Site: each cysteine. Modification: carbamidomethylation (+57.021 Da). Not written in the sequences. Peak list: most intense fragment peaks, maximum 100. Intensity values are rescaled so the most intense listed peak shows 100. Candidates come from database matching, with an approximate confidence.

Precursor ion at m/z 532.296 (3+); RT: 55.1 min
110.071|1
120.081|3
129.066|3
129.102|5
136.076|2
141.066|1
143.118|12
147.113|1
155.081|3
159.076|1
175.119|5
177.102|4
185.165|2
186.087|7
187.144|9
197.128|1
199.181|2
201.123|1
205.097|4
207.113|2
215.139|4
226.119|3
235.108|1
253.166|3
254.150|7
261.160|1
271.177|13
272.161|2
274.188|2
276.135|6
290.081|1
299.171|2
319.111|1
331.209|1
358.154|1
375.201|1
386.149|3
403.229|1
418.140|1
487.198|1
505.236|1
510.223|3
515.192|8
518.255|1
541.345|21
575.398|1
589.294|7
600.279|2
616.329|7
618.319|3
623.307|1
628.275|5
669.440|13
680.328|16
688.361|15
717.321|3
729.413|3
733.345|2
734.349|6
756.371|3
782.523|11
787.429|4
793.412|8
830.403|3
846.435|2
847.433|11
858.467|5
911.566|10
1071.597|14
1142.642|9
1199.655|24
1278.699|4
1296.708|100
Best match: GAGIPGACEIKPIGVR
How sure: secure
Calculated monoisotopic mass: 1593.8661 Da
Backbone bonds with an ion: 13 of 15
Observed mass: 1593.866 Da
Order taken from the database: G1-A2, P12-I13
Matched peaks:
ion	m/z
y1	175.119
y2	274.188
y3	331.209
y5	541.345
y5 2+	271.177
y6	669.440
y7	782.523
y8	911.566
y9	1071.597
y10	1142.642
y11	1199.655
y12	1296.708
b2	129.066
b3	186.087
b4	299.171
y12-H2O	1278.699
internal PG	155.081
internal PGA	226.119
internal CE	290.081
internal PGAC	386.149
internal GACE	418.140
internal PGACE	515.192
internal PGACEI	628.275

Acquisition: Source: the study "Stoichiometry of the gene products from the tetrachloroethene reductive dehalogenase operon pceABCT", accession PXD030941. Protease: trypsin. Spectrometer: Orbitrap Exploris 480.